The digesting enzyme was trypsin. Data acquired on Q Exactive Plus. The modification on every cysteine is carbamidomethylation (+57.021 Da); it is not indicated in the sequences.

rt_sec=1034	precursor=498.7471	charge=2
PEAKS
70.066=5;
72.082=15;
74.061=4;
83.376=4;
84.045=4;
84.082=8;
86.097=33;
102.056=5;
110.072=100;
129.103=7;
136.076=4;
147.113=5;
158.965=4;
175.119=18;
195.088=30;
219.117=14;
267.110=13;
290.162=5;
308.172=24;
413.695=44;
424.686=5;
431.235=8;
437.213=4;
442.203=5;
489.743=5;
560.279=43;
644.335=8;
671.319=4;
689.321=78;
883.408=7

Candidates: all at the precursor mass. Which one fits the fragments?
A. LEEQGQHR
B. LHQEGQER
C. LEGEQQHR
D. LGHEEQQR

Candidate D, LGHEEQQR. Counting the matched b and y ions gives 3 for A, 3 for B, 3 for C and 9 for D.

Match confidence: 0.99
Assignments: [(175.119, "y1"), (431.235, "y3"), (560.279, "y4"), (689.321, "y5"), (413.695, "y6 2+"), (883.408, "y7"), (442.203, "y7 2+"), (308.172, "b3"), (437.213, "b4"), (671.319, "y5-H2O"), (290.162, "b3-H2O"), (489.743, "p-H2O 2+"), (195.088, "internal GH"), (267.110, "internal HE"), (84.045, "imm E-H2O"), (86.097, "imm L/I"), (102.056, "imm E"), (110.072, "imm H")]